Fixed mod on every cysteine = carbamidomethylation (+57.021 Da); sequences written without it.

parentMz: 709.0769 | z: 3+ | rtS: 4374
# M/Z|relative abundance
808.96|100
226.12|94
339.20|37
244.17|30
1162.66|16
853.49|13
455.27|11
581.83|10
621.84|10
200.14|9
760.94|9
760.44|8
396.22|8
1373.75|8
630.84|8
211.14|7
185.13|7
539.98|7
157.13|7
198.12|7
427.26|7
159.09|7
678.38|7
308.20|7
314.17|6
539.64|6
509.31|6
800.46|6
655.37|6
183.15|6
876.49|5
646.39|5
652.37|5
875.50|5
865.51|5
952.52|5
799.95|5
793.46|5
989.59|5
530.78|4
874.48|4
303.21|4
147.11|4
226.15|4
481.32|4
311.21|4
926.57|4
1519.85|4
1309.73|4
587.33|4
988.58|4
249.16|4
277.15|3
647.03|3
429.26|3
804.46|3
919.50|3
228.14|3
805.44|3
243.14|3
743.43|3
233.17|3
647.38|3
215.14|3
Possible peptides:
1) GIPQIPPIFPLGNHSLSLPK: 0.90
Mods: none
Intensity explained: 51%
Bond coverage: 9 of 19
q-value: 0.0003
Measured neutral mass: 2124.209 Da
Peak annotations:
| m/z | ion |
|---|---|
| 147.11 | y1+ |
| 226.15 | y2-H2O+ |
| 244.17 | y2+ |
| 308.20 | internal-IPP |
| 339.20 | internal-IPQ |
| 396.22 | b4+ |
| 427.26 | y4-NH3+ |
| 455.27 | internal-PPIF |
| 481.32 | a5+ |
| 509.31 | b5+ |
| 581.83 | y11++ |
| 646.39 | internal-PQIPPI |
| 652.37 | y18+++ |
| 655.37 | y12++ |
| 760.44 | y14++ |
| 760.94 | y14++ M+1 |
| 799.95 | y15-H2O++ |
| 800.46 | y15-NH3++ |
| 808.96 | y15++ |
| 865.51 | y16++ |
| 952.52 | y9+ |
| 1162.66 | y11+ |
| 1309.73 | y12+ |
| 1519.85 | y14+ |

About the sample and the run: Taxon: Psylliodes chrysocephalus. The sample: material: whole body, adult females (pool of 4). The digesting enzyme was trypsin. Data were collected with HCD fragmentation on Q Exactive.